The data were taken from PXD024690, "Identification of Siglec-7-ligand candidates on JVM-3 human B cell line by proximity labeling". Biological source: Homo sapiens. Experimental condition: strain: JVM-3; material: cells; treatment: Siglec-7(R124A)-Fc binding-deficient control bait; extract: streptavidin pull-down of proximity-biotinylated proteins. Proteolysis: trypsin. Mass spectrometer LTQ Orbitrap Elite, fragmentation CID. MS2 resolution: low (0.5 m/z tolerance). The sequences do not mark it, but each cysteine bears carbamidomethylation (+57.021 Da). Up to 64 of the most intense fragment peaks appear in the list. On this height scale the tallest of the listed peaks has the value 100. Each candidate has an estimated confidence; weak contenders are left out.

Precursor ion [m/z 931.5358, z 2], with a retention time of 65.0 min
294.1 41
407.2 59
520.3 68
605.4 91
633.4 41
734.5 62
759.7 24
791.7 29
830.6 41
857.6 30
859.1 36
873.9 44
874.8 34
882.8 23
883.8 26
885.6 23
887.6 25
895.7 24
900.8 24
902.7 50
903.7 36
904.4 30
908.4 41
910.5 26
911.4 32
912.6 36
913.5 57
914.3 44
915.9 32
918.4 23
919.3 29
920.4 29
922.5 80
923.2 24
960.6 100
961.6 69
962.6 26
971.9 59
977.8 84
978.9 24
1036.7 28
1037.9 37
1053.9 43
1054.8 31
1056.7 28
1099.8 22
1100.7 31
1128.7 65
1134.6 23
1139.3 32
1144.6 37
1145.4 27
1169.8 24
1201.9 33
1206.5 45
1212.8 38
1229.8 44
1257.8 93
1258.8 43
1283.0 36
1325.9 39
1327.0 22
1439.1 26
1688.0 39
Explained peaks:
ion	m/z
y5	605.4
y6	734.5
y8	960.6
y10	1229.8
b3	294.1
b4	407.2
b5	520.3
b6	633.4
b8	902.7
b10	1128.7
b11	1257.8
b15	1688.0
b8-NH3	885.6
precursor-H2O++	922.5
b8 iso1	903.7
y8 iso1	961.6
b11 iso1	1258.8
Candidate sequences:
1. [Formyl]-GHALLILRPEELGFLR, likely, 80%
2. anything else, long shot, 20%
Precursor neutral mass: 1861.057 Da